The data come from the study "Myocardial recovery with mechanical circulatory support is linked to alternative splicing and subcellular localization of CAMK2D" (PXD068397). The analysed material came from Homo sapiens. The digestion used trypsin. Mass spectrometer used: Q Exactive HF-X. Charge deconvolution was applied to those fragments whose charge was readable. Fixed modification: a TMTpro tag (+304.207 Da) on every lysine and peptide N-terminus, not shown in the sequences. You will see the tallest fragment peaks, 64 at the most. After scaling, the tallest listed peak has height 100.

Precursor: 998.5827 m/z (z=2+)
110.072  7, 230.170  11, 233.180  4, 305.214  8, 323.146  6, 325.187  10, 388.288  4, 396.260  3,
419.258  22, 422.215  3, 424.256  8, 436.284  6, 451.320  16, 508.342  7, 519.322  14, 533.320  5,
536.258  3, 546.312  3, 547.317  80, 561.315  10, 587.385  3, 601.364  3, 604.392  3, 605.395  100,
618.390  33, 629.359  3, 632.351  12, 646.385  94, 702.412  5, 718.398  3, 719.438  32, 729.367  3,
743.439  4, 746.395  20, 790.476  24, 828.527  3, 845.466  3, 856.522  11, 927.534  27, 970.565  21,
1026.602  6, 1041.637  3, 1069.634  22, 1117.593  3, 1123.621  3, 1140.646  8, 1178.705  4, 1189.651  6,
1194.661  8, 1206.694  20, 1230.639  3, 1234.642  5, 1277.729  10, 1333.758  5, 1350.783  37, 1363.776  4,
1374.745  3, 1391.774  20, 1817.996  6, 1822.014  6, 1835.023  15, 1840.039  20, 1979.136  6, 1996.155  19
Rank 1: NQVPINVHANPGK
Reliability: very high, 99%
Mods: only the fixed ones
Formula: C76[13C]14H148N22[15N]4O24
Calculated monoisotopic mass: 1995.1511 Da
Precursor mass error: -0.1 ppm
Cleavages seen: 12 of 12
Organism: Homo sapiens
Observed mass: 1995.151 Da
Annotation: 110.072 H immonium, 305.214 intact tag, 323.146 HAN internal, 325.187 QVP internal, 419.258 b1+, 422.215 NVHA internal, 424.256 VPIN internal, 451.320 y1+, 508.342 y2+, 519.322 a2+, 547.317 b2+, 561.315 PINVH internal, 587.385 y3-H2O+, 605.395 y3+, 618.390 a3+, 629.359 b3-NH3+, 632.351 PINVHA internal, 646.385 b3+, 702.412 y4-NH3+, 719.438 y4+, 743.439 b4+, 790.476 y5+, 828.527 a5+, 856.522 b5+, 927.534 y6+, 970.565 b6+, 1026.602 y7+, 1041.637 a7+, 1069.634 b7+, 1123.621 y8-NH3+, 1140.646 y8+, 1178.705 a8+, 1206.694 b8+, 1277.729 b9+, 1333.758 y10-NH3+, 1350.783 y10+, 1363.776 a10+, 1374.745 b10-NH3+, 1391.774 b10+, 1996.155 precursor+